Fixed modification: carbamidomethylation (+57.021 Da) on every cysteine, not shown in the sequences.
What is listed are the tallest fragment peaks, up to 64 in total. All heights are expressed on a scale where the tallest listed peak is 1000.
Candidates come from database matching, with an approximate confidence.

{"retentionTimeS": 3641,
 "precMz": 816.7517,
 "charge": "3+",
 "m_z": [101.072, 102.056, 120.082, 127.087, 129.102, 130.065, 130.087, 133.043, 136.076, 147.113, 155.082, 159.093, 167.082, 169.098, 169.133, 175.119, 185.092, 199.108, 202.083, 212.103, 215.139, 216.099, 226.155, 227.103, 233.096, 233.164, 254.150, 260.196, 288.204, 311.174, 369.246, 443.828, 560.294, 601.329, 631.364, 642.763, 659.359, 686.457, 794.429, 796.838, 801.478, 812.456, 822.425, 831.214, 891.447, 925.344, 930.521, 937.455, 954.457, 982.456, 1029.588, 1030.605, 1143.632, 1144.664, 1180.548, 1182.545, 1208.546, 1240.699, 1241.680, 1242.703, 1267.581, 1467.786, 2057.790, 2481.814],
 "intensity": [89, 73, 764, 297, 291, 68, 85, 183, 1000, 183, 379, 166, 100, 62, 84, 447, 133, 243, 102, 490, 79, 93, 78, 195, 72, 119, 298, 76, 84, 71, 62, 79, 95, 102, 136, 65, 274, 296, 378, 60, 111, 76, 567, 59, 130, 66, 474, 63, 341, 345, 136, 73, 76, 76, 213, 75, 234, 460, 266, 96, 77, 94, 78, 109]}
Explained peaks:
y1	175.119
y2	288.204
y6	686.457
y7	801.478
y8	930.521
y9	1029.588
y10	1143.632
y11	1240.699
b4	560.294
b5	659.359
b6	822.425
b7	982.456
b9	1208.546
a5	631.364
a6	794.429
a7	954.457
a9	1180.548
int PE-CO	199.108
int PN	212.103
int TI	215.139
int PE	227.103
imm. Q	101.072
imm. E	102.056
imm. F	120.082
imm. C(cam)	133.043
imm. Y	136.076
Candidate: RFQQVYCPEPNVEDTIAILR [0.99]
Mods: only the fixed ones
Molecular formula: C108H170N30O33S
Calculated mass: 2447.2267 Da
Explained intensity: 64%
Source protein: Chaperone protein ClpB (clpB, A0AA87TF51)
Protein positions: 332-351
Stretches of unproven order: R1-Q4, P8-E9, T15-I18

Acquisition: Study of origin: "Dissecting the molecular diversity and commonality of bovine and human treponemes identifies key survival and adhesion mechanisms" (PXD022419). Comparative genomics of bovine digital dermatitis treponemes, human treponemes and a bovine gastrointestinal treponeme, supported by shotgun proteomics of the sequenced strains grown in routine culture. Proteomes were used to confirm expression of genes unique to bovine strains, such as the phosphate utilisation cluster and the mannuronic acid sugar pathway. Sample conditions: material: cell pellet. For digestion, trypsin was used. Data were collected on Q Exactive.